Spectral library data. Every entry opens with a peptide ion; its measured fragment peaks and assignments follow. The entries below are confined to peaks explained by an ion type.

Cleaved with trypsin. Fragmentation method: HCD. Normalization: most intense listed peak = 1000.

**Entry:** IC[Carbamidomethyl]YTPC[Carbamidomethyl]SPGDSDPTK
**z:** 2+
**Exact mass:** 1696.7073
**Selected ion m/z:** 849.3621
[246.128, 120] [a2], [258.091, 46] [internal PC[Carbamidomethyl]], [265.119, 98] [internal YT], [274.122, 570] [b2]
[296.108, 42] [internal C[Carbamidomethyl]Y-CO], [324.101, 58] [internal C[Carbamidomethyl]Y], [345.123, 61] [internal PC[Carbamidomethyl]S], [345.214, 220] [y3]
[407.140, 58] [internal C[Carbamidomethyl]YT-H2O], [425.149, 169] [internal C[Carbamidomethyl]YT], [437.187, 181] [b3], [460.240, 22] [y4]
[472.170, 98] [internal PGDSD], [520.223, 34] [b4-H2O], [538.235, 66] [b4], [547.275, 109] [y5]
[580.755, 143] [y11++], [614.228, 53] [internal PC[Carbamidomethyl]SPGD], [631.273, 37] [y12++], [816.373, 220] [y8]
[903.408, 118] [y9], [1063.430, 64] [y10], [1142.487, 43] [y11-H2O], [1143.466, 23] [y11-NH3]
[1160.492, 1000] [y11], [1261.530, 154] [y12], [1424.615, 146] [y13]
Conf.: very strong

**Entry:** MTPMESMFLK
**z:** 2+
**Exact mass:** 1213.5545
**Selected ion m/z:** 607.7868
[129.102, 960] [y1-H2O], [130.087, 491] [y1-NH3], [147.113, 1000] [y1], [205.101, 488] [a2]
[233.096, 443] [b2], [260.198, 625] [y2], [348.122, 180] [internal MES], [407.265, 167] [y3]
[491.738, 652] [y8++], [625.335, 154] [y5], [723.285, 234] [internal PMESMF], [754.385, 626] [y6]
[885.415, 617] [y7], [982.473, 724] [y8]
Conf.: very strong